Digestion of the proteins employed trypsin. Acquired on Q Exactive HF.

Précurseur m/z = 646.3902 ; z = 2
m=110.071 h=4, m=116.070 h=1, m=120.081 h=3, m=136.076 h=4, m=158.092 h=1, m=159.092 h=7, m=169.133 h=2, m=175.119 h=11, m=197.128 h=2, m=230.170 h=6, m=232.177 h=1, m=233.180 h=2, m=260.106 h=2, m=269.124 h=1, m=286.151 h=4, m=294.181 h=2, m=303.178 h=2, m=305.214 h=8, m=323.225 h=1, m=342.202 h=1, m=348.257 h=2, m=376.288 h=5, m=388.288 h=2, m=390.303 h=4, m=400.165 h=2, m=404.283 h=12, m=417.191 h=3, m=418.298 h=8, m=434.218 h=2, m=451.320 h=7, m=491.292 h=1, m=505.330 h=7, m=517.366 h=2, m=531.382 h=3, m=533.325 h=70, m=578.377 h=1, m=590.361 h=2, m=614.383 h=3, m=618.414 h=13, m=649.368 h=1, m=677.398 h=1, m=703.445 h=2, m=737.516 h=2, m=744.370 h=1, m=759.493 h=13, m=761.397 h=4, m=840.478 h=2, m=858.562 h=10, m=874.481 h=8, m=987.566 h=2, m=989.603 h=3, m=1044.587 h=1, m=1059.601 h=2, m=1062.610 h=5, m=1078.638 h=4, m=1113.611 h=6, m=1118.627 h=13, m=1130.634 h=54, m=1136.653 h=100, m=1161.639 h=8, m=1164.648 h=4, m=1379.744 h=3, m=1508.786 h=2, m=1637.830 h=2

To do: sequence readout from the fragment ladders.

The precursor at m/z 646.3902 with charge 2+ has a neutral mass of 1290.766 Da.

From the C-terminus, the y series, with water plus one proton (19.018) as its origin:
y1 175.119: +156.101 = R
y2 303.178: +128.059 = Q
y3 434.218: +131.040 = M
y? 761.397: +327.179 = a gap that this step does not resolve
y? 874.481: +113.084 = L/I
Beyond the last y ion, up to the whole peptide (MH+): 417.29 = L/I with the terminal +304.21

Start at 1.007 (a proton) and follow the b series from the N-terminus:
b1 418.298: +417.291 = L/I with the terminal +304.21
b2 531.382: +113.084 = L/I
b4 759.493: +228.111 = possibly D + L/I, or E + V, or M + P (order not shown)
b5 858.562: +99.069 = V
b6 989.603: +131.041 = M
Subtracting water and the last b ion from MH+: 284.16 = possibly Q + R (order not shown)

So far the sequence reads [+304.2071]-LL(228.111 Da)VMQR, with masses in place of the unread parts. L = Leu or Ile.

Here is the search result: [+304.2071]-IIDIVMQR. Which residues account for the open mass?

- DI: calculated 228.111, observed 228.111
The peptide's calculated mass is 1290.765 Da.

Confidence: confident
Annotation:
158.092,y1-NH3
175.119,y1
286.151,y2-NH3
303.178,y2
305.214,tag ion
390.303,a1
417.191,y3-NH3
418.298,b1
434.218,y3
531.382,b2
618.414,a3
744.370,y6-NH3
759.493,b4
761.397,y6
858.562,b5
874.481,y7
989.603,b6